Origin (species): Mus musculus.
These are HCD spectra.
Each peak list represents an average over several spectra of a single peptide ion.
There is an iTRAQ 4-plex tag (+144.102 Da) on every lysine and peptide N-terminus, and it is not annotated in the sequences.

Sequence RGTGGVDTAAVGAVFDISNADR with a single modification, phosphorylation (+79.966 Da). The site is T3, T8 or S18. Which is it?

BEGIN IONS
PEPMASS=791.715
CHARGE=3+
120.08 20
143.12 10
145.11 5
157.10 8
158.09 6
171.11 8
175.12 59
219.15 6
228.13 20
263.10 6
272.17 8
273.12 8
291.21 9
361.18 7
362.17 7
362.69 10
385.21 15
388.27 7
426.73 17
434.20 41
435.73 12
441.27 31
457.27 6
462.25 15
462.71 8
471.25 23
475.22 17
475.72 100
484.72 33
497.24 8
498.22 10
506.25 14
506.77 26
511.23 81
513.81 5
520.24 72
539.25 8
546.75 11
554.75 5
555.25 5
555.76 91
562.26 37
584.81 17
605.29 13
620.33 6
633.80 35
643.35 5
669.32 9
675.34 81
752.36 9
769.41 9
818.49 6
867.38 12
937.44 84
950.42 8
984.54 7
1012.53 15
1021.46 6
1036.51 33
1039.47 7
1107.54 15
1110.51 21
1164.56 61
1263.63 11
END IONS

For b7 2+ at 434.20, b6 at 752.36 and b7 at 867.38, T3 gives a match and placement on T8 gives none. What is seen for b10 2+ at 555.76, y6 at 675.34 and y8 at 937.44 fits T3 and does not fit S18. The modification is located at T3, i.e. RGT[Phospho]GGVDTAAVGAVFDISNADR.

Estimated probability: 0.99
Fragment annotation:
m/z 120.08: immonium F
m/z 143.12: int AV-CO
m/z 145.11: whole tag
m/z 157.10: int GV
m/z 158.09: y1-NH3
m/z 171.11: int AV
m/z 175.12: y1
m/z 228.13: int AVG
m/z 263.10: int FD
m/z 273.12: y2-NH3
m/z 361.18: y3
m/z 362.17: int VFD
m/z 385.21: b7-H3PO4 2+
m/z 434.20: b7 2+
m/z 435.73: b8-H3PO4 2+
m/z 441.27: b3-H3PO4
m/z 471.25: b9-H3PO4 2+
m/z 475.22: y4
m/z 475.72: b8-H2O 2+
m/z 484.72: b8 2+
m/z 506.77: b10-H3PO4 2+
m/z 520.24: b9 2+
m/z 539.25: b3
m/z 546.75: b10-H2O 2+
m/z 555.76: b10 2+
m/z 562.26: y5
m/z 584.81: b12-H3PO4 2+
m/z 605.29: b11 2+
m/z 620.33: b13-H3PO4 2+
m/z 633.80: b12 2+
m/z 669.32: b13 2+
m/z 675.34: y6
m/z 752.36: b6
m/z 769.41: b7-H3PO4
m/z 867.38: b7
m/z 937.44: y8
m/z 950.42: b8-H2O
m/z 1012.53: b10-H3PO4
m/z 1021.46: b9-H2O
m/z 1036.51: y9
m/z 1039.47: b9
m/z 1107.54: y10
m/z 1110.51: b10
m/z 1164.56: y11
m/z 1263.63: y12